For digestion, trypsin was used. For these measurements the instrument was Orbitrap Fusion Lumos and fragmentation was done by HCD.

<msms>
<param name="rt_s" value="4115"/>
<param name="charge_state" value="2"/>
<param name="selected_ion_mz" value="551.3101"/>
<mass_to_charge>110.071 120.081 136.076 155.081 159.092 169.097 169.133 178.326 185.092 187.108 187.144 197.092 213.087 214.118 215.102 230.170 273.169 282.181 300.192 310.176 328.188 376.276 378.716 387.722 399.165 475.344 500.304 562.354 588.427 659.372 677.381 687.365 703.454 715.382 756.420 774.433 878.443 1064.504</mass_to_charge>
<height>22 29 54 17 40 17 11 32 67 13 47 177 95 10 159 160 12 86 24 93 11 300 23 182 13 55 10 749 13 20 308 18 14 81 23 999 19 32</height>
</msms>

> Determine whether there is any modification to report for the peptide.
Yes, it bears acetylation on the N-terminus and a TMT 6/10/11-plex tag on K7.

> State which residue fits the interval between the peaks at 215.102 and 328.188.
A difference of 113.086 is observed; it matches leucine or isoleucine (L/I), residue mass 113.084.

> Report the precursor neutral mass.
Result 1100.606 Da; calc: (m/z − 1.00728) × 2.

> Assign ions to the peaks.
376.28: y1 +K[+229.1629] | 562.35: y2 +W | 677.38: y3 +D | 774.43: y4 +P | 387.72: y4 2+ | 215.10: b2 +[+42.0106]-AT | 328.19: b3 +I | 659.37: y3-H2O | 756.42: y4-H2O | 378.72: y4-H2O 2+ | 197.09: b2-H2O | 310.18: b3-H2O | 187.11: a2 | 300.19: a3 | 185.09: int. PD-CO | 213.09: int. PD | 399.17: int. PDW | 159.09: imm. W | 230.17: intact tag

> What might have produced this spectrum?
[+42.0106]-ATIPDWK[+229.1629], 0.99

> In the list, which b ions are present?
b2 and b3.

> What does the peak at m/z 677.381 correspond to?
The peak at m/z 677.381 belongs to y3, i.e. the last 3 residues (DWK), charge 1+.